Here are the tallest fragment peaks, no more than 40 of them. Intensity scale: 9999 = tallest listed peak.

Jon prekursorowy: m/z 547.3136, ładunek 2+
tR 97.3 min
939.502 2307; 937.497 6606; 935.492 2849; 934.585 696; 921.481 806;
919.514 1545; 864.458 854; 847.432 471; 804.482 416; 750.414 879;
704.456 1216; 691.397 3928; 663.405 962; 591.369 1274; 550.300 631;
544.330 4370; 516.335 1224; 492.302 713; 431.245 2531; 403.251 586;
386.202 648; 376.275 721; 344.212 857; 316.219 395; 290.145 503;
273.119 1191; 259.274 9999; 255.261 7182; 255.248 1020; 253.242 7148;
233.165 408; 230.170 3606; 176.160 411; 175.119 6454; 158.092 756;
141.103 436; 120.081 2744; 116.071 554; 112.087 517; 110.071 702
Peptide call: (+229.16)-NSLFIDR
Reliability: tentative
Alternative assignments: (+229.16)-NSIFIDR, tentative
Peak assignments for the leading candidate: y1 175.119 | y2 290.145 | y4 550.300 | y6 750.414 | b1 344.212 | b2 431.245 | b3 544.330 | b4 691.397 | b5 804.482 | b6 919.514 | y1-17 158.092 | y2-17 273.119 | y3-17 386.202 | a1 316.219 | a2 403.251 | a3 516.335 | a4 663.405 | imm R-17 112.087 | imm F 120.081 | whole tag 230.170

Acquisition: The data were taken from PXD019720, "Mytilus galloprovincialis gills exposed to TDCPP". Taxon: Mytilus galloprovincialis. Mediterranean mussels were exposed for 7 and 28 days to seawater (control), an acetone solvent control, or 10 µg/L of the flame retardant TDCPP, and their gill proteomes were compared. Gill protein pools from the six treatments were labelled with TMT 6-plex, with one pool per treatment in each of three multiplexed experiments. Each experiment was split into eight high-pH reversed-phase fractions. Recorded for this sample: run type: fraction series; material: gills; mixed conditions: control, solvent control (acetone) and TDCPP 10 µg/L at 7 and 28 days; extract: high pH reversed-phase peptide fraction; fraction: fraction 5. The digest was prepared with trypsin. Instrument | LTQ Orbitrap Elite.